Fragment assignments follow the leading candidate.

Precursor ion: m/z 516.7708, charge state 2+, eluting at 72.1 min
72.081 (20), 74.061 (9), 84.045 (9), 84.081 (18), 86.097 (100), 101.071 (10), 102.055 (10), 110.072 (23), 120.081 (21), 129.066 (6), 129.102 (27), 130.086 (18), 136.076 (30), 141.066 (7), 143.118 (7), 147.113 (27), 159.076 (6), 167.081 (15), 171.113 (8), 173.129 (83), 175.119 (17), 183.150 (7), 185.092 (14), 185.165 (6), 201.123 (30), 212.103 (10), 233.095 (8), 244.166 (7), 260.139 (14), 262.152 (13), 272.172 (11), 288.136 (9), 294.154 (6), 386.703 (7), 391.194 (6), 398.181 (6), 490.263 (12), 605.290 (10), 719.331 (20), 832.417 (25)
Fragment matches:
Imm-V	72.081
Imm-E-H2O	84.045
Imm-L/I	86.097
Imm-E	102.055
a(2)	173.129
y(1)	175.119
b(2)	201.123
y(2)	262.152
y(3)	391.194
y(4)	490.263
y(5)	605.290
y(6)	719.331
y(7)	832.417
Interpretation: SILNDVESR
Match confidence: 0.99
Mods: none; Chemical formula: C42H73N13O17; Monoisotopic mass: 1031.5247 Da; Precursor mass error: +2.2 ppm; Explained intensity: 51%; Bond coverage: 7 of 8; Protein: Ethanolamine-phosphate phospho-lyase homolog 1 (eppl-1, P91408); Location: 224-232; Protein's organism: Caenorhabditis elegans; Residues whose order the peaks leave open: S1-I2

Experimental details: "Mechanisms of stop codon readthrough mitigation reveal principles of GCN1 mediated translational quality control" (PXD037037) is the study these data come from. The study covers Caenorhabditis elegans and Homo sapiens. The digest was prepared with trypsin. Measured on Q Exactive HF (HCD).